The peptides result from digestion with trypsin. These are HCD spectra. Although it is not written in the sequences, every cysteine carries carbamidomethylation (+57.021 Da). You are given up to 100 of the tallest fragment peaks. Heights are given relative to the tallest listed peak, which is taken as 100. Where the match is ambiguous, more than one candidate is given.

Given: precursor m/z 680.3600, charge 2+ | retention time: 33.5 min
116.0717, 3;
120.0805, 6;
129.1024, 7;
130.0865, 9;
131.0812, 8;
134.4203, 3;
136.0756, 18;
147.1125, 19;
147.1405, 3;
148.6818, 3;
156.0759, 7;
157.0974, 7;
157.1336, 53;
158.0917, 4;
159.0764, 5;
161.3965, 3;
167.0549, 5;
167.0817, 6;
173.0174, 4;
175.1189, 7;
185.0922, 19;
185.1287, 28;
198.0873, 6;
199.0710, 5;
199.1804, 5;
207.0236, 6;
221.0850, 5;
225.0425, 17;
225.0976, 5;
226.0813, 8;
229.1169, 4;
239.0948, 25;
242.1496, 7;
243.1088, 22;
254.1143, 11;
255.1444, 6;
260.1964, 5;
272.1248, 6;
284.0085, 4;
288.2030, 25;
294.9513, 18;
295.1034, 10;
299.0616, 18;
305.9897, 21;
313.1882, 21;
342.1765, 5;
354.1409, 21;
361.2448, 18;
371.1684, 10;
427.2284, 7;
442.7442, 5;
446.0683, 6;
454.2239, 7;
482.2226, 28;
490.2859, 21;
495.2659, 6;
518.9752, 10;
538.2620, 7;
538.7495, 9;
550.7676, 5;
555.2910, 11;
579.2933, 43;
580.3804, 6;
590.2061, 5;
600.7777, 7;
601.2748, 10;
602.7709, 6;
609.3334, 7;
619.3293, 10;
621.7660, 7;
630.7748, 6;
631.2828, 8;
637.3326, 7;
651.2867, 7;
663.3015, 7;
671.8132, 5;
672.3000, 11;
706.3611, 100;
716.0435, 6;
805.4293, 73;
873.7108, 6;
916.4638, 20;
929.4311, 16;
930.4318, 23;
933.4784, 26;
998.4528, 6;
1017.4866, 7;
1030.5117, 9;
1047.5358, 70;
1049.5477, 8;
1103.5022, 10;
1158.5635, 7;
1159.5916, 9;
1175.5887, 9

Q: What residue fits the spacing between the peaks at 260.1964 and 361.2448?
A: The separation is 101.0484, consistent with threonine (T) at residue mass 101.0477.

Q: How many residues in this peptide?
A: Residues: 12.

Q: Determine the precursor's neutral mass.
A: It is 1358.705 Da, since (m/z − 1.00728) × 2 gives that value.

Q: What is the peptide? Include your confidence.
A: {"ALQNQVSEETIK": "99%"}

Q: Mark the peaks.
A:
ion	m/z
y(1)-18	129.1024
y(1)-17	130.0865
y(1)	147.1125
a(2)	157.1336
b(2)	185.1287
internal-LQ	242.1496
internal-QN	243.1088
y(2)	260.1964
b(3)	313.1882
internal-NQV	342.1765
y(3)	361.2448
internal-QNQ	371.1684
b(4)	427.2284
y(4)	490.2859
b(5)-17	538.2620
b(5)	555.2910
y(10)-18^2	579.2933
y(5)	619.3293
b(6)-17	637.3326
y(6)	706.3611
y(7)	805.4293
y(8)-17	916.4638
y(8)	933.4784
y(9)-17	1030.5117
y(9)	1047.5358
y(10)-17	1158.5635
y(10)	1175.5887

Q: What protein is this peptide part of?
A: Coiled-coil domain-containing protein 18 (CCDC18, Q5T9S5), residues 713 to 724.